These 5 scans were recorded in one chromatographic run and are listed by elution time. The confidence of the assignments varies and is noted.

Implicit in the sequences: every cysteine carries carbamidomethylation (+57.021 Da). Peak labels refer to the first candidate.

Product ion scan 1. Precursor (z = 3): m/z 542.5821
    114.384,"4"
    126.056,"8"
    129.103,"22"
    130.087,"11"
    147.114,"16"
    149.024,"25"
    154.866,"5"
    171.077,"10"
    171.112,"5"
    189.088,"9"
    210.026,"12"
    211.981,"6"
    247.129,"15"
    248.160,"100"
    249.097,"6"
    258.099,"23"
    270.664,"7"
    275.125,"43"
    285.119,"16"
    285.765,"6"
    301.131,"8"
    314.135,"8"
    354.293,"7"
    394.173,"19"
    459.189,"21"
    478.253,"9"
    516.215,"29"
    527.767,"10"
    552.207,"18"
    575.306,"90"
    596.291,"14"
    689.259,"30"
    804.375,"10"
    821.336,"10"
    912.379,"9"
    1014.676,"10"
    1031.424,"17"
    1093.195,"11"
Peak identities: y1-H2O = 129.10, y1-NH3 = 130.09, y1 = 147.11, a2 = 189.09, internal-HH-CO = 247.13, y2 = 248.16, internal-HH = 275.13, y7-NH3 2+ = 394.17, b8-H2O 2+ = 459.19, y4 = 478.25, b9-H2O 2+ = 516.22, y9 2+ = 527.77, b5-H2O = 552.21, y5 = 575.31, y10 2+ = 596.29, b6-H2O = 689.26, y7 = 804.38, b9-H2O = 1031.42
Hits:
1) ESSEHHLDNPTETK isolated at M+2 (99%)

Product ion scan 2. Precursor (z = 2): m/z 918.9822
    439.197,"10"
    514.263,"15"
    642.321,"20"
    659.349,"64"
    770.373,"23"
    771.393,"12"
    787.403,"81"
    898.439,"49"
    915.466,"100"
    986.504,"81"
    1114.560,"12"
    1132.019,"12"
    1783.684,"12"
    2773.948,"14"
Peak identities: no ion series assigned
Hits: unassigned

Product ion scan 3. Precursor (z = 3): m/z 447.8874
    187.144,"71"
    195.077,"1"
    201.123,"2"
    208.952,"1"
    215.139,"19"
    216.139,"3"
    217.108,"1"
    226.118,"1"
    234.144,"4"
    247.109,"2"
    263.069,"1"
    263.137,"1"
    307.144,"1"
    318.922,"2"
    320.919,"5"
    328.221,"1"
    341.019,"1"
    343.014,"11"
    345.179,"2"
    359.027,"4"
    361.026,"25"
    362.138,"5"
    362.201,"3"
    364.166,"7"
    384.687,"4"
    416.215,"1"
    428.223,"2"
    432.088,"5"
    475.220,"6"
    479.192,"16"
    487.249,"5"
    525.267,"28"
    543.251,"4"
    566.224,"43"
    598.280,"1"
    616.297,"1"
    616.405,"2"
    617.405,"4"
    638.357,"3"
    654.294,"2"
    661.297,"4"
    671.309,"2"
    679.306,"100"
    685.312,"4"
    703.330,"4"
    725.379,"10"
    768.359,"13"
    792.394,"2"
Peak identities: y2 = 234.14, b2 = 247.11, b3 = 362.14, y7 2+ = 384.69, y4 = 428.22, b4 = 475.22, y5 = 543.25, b11 2+ = 598.28, y6-NH3 = 654.29, y6 = 671.31, y7 = 768.36
Hits:
1) VM(ox)DIVPQN(deam)GHSK (90%)

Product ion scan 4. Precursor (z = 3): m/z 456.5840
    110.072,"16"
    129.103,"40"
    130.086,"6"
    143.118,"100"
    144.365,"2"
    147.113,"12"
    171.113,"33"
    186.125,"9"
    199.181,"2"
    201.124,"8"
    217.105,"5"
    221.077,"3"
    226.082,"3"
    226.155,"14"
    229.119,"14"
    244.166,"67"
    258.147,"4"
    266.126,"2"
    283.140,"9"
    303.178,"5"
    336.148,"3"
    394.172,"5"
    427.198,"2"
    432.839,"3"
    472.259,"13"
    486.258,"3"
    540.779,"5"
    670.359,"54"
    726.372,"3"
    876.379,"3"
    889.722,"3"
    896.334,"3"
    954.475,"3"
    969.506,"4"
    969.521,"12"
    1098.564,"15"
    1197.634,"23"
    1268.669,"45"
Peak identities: y1-H2O = 129.10, y1-NH3 = 130.09, a2 = 143.12, y1 = 147.11, b2 = 171.11, internal-GK = 186.13, internal-VE-CO = 201.12, y2-H2O = 226.16, internal-VE = 229.12, y2 = 244.17, y4 = 472.26, y10-H2O 2+ = 540.78, y6 = 670.36, y9 = 969.52, y10 = 1098.56, y11 = 1197.63, y12 = 1268.67
Hits:
1) VAVENGKPTPMPK (99%)

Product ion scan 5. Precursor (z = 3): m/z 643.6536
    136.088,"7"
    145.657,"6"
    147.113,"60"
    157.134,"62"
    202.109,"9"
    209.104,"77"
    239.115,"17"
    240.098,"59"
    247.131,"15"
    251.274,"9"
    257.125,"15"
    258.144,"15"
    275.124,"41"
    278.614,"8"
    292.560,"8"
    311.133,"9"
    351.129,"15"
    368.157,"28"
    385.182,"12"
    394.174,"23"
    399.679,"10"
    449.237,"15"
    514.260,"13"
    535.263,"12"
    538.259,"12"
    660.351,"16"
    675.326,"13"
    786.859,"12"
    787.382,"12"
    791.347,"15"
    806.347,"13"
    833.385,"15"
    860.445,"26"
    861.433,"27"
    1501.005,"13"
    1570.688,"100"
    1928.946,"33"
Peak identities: y1 = 147.11, a2 = 157.13, internal-ASV = 258.14, b10 2+ = 535.26, b5 = 538.26, y6 = 660.35, b6 = 675.33, b8 = 833.39, y8 = 860.45, b15 = 1570.69, p = 1928.95
Hits:
1) ALESHHASVHAEAN(deam)DLVK (75%)
2) another sequence or form (25%)

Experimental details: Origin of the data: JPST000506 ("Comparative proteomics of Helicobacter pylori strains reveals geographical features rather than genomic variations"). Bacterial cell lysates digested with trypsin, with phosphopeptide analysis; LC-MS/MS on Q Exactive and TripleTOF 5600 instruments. The sample: organism: Helicobacter pylori. Proteins were subjected to digestion with trypsin.